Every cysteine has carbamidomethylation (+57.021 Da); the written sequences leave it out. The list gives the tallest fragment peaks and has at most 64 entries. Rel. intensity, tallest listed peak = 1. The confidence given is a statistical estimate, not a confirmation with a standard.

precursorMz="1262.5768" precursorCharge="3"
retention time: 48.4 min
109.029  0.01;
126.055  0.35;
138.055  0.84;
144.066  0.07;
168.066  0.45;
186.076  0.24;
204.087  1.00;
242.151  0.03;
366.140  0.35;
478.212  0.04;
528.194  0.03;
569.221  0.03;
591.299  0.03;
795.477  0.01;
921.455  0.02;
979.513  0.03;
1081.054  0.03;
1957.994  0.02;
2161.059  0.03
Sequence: LQLQALQQNGSSVLSEDK with an N-glycan of about 1826 Da, composition not settled, taking the precursor as the M+2 isotope peak [90%]
Precursor neutral mass: 3784.709 Da
Peaks accounted for: 478.212 y4; 591.299 y5; 921.455 y9; 242.151 b2; 795.477 b7; 138.055 HexNAc fragment oxonium; 144.066 HexNAc fragment oxonium; 168.066 HexNAc-2H2O oxonium; 186.076 HexNAc-H2O oxonium; 204.087 HexNAc oxonium; 366.140 HexHexNAc oxonium; 528.194 Hex2HexNAc oxonium; 979.513 Y0 2+; 1081.054 Y1 2+

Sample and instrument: organism=Homo sapiens. Experimental condition: strain: HEK293T; material: cell lysate; genotype: Flag-ACE2 overexpression; treatment: bait: Flag-ACE2; extract: anti-FLAG M2 immunoprecipitation, whole gel lane. enzyme=trypsin. MS2 spectra: HCD, acquired on Q Exactive HF.